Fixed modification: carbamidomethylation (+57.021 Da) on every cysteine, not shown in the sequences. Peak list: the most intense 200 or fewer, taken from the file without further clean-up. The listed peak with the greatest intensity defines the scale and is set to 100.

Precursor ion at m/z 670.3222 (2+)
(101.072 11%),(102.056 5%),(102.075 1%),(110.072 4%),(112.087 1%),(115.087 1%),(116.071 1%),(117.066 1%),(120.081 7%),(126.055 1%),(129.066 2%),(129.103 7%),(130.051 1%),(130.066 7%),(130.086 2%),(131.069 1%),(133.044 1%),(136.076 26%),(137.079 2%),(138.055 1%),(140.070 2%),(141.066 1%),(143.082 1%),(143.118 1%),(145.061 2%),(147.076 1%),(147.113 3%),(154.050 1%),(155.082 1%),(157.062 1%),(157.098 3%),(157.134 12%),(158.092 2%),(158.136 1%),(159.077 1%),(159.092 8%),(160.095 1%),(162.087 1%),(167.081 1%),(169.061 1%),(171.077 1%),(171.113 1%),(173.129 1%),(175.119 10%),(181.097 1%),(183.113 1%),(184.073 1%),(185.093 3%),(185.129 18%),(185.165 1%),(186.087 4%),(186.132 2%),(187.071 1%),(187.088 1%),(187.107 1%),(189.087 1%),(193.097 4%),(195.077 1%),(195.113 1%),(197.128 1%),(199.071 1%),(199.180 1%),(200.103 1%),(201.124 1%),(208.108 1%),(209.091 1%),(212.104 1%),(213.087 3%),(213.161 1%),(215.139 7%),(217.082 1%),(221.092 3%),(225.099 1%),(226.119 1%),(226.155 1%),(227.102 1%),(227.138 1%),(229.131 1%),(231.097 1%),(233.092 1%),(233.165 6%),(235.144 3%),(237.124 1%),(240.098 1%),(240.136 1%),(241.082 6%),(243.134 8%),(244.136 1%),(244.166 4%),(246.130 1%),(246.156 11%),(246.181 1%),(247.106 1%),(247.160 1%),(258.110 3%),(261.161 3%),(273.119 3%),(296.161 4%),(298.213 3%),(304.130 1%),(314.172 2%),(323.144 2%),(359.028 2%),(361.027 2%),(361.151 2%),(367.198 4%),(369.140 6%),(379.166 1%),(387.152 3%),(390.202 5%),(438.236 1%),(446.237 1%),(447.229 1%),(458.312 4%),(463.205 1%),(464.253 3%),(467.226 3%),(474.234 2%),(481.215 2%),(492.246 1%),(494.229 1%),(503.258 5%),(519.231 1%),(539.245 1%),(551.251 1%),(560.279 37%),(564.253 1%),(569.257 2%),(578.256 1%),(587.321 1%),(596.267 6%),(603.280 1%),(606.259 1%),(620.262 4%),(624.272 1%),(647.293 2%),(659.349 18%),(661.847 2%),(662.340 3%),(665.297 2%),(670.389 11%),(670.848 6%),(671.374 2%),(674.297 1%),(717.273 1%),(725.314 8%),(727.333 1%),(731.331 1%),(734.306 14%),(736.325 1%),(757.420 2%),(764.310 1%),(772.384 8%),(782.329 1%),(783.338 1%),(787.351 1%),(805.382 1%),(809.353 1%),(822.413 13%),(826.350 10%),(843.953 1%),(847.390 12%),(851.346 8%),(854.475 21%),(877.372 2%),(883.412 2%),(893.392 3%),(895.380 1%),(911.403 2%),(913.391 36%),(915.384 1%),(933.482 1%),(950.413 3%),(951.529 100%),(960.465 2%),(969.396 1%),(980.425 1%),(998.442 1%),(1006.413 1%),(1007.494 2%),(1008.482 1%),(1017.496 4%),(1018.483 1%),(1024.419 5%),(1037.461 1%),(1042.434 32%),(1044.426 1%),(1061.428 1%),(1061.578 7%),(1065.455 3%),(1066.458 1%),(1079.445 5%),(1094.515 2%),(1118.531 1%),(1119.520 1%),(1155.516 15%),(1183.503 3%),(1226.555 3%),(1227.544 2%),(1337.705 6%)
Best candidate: LAIESTEEYER (99%)
Formula: C57H90N14O23
Error: -0.4 ppm
Intensity explained: 27%
Bond coverage: 8 of 10
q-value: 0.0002
From protein: Uncharacterized protein (Tb11.01.5240, Q382H0)
Protein positions: 1253-1263
Organism: Trypanosoma brucei
Neutral mass: 1338.630 Da
Annotation: 102.056 immonium E, 112.087 immonium R-NH3, 136.076 immonium Y, 137.079 immonium Y M+1, 157.134 a2, 158.092 y1-NH3, 158.136 a2 M+1, 175.119 y1, 185.129 b2, 186.132 b2 M+1, 296.161 int(AIE-H2O), 298.213 b3, 314.172 int(AIE), 467.226 y3, 569.257 y9-H2O(2+), 578.256 y4-H2O, 596.267 y4, 725.314 y5, 895.380 y7-H2O, 913.391 y7, 1018.483 b9-H2O, 1024.419 y8-H2O, 1042.434 y8, 1155.516 y9, 1226.555 y10

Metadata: Sample origin: Trypanosoma brucei. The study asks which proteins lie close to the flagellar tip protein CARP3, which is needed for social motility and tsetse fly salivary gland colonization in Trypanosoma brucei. Sample conditions: material: cells; time: bloodstream form. The sample was digested using trypsin. Instrument | Q Exactive. These are deconvoluted peaks, so an ion of higher charge, the precursor included, can appear at its 1+ m/z.